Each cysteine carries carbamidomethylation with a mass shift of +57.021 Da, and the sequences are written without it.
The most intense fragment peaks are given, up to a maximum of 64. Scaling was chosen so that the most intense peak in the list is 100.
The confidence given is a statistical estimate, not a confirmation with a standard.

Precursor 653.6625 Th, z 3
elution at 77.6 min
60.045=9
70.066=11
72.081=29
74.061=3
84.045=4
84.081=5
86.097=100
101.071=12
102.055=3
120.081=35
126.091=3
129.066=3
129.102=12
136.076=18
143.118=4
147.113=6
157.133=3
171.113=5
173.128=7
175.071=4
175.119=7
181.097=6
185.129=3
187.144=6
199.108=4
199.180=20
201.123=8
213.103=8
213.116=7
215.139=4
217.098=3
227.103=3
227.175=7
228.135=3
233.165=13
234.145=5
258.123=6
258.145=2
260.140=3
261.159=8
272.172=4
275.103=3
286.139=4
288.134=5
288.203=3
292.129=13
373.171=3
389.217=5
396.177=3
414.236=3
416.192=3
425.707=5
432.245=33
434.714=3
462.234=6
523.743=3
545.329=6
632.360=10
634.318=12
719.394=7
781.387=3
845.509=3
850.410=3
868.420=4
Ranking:
1) KYENVFSLGDSSSLPTSK, probability 99%
Modifications: none | Molecular formula: C86H135N21O31 | Share of listed intensity explained: 69% | Bonds covered: 9 of 17 | Organism: Cryptococcus neoformans | Measured neutral mass: 1957.966 Da | Stretches of unproven order: K1-V5, L8-S11, P15-T16
Fragment ions: 60.045 [S immonium], 70.066 [P immonium], 72.081 [V immonium], 74.061 [y1++], 84.045 [E-H2O immonium], 84.081 [K-NH3 immonium], 86.097 [L/I immonium], 102.055 [E immonium], 120.081 [F immonium], 129.102 [y1-H2O+], 136.076 [Y immonium], 143.118 [LG-CO internal], 147.113 [y1+], 171.113 [LG internal], 173.128 [SL-CO internal], 175.071 [SS internal], 181.097 [PT-H2O internal], 199.108 [PT internal], 201.123 [SL internal], 234.145 [y2+], 258.145 [SLG internal], 286.139 [LGD internal], 373.171 [SLGD internal], 414.236 [y4-H2O+], 425.707 [b7-H2O++], 432.245 [y4+], 434.714 [b7++], 545.329 [y5+], 632.360 [y6+], 634.318 [b5+], 719.394 [y7+], 781.387 [b6+], 850.410 [b7-H2O+], 868.420 [b7+]

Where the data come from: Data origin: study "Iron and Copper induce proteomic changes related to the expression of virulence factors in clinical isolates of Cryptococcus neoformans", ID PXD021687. Sample from Cryptococcus neoformans VNI. Recorded for this sample: strain: clinical isolate 2807 (VNI); material: cytoplasmic protein extract of yeast cells; medium: minimal medium. Digestion enzyme: trypsin. MS instrument: Q Exactive HF.